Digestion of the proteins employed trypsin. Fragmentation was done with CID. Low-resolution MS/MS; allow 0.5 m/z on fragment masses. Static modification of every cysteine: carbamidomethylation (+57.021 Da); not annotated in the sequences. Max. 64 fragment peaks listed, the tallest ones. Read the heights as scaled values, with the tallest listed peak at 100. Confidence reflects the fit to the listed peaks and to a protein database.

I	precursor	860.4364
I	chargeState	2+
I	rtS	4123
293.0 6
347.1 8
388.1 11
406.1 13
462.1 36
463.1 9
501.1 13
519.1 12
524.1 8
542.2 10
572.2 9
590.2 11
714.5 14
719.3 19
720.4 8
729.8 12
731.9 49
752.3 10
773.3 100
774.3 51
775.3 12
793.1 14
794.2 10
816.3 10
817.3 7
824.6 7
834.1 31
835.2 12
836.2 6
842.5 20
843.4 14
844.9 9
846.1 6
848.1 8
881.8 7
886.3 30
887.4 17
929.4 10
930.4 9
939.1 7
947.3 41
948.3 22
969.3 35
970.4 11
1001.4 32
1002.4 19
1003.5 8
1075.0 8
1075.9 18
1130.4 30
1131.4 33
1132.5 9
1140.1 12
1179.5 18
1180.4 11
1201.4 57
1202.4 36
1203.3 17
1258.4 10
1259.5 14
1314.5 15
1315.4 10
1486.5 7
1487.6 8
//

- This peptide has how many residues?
  15 residues in total.

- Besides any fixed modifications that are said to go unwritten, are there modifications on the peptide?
  Negative.

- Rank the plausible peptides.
  EYLIAEDLPDVDISK - 99%

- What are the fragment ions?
  293.0: b2; 347.1: y3; 388.1: b3-H2O; 406.1: b3; 462.1: y4; 463.1: y4 isotope; 501.1: b4-H2O or y9 2+; 519.1: b4; 572.2: b5-H2O; 590.2: b5; 714.5: y13 2+; 719.3: b6; 720.4: b6 isotope; 773.3: y7; 774.3: y7 isotope; 834.1: b7; 835.2: b7 isotope; 886.3: y8; 887.4: y8 isotope; 929.4: b8-H2O; 947.3: b8; 948.3: b8 isotope; 1001.4: y9; 1002.4: y9 isotope; 1130.4: y10; 1201.4: y11; 1202.4: y11 isotope; 1258.4: b11; 1314.5: y12; 1315.4: y12 isotope; 1486.5: b13

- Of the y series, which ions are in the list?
  y3, y4, y7, y8, y9, y10, y11, y12 and y13.

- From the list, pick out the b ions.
  b2, b3, b4, b5, b6, b7, b8, b11 and b13.